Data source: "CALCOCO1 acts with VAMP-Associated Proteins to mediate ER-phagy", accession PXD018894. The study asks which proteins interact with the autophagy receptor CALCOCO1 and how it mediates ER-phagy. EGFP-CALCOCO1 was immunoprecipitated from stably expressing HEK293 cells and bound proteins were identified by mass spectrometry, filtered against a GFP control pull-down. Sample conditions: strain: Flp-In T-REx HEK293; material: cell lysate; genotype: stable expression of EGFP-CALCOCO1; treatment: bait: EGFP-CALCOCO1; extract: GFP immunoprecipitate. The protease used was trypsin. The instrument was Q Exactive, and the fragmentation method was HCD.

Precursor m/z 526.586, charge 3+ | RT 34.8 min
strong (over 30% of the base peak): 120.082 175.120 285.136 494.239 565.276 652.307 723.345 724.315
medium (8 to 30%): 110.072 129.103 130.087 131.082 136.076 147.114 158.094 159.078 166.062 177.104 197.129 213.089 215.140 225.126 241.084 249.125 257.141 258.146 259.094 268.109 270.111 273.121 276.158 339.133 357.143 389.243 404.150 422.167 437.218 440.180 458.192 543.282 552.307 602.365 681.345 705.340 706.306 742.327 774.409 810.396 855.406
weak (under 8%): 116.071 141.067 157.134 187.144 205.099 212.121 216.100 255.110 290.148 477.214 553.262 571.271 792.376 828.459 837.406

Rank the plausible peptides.
1. FHPN(deam)GSTLASAGFDR (0.85)
2. anything else (0.15)

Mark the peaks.
y1 +R 175.120
y2 +D 290.148
y3 +F 437.218
y4 +G 494.239
y5 +A 565.276
y6 +S 652.307
y7 +A 723.345
b2 +FH 285.136
b7 742.327
b8 +L 855.406
b12^2+ 571.271
y1-17 158.094
y2-17 273.121
y4-17 477.214
y7-18 705.340
b7-18 724.315
a2 257.141
int. AS-28 131.082
int. AS-18 141.067
int. AS 159.078
int. GF-28 177.104
int. TL-28 187.144
int. TL-18 197.129
int. GF 205.099
int. PN(deam) 213.089
int. TL 215.140
int. SAG 216.100
int. PN(deam)G 270.111
int. PN(deam)GS 357.143
int. PN(deam)GST 458.192
immonium H 110.072
immonium F 120.082

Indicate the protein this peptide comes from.
U5 small nuclear ribonucleoprotein 40 kDa protein (SNRNP40, Q96DI7), residues 74 to 88.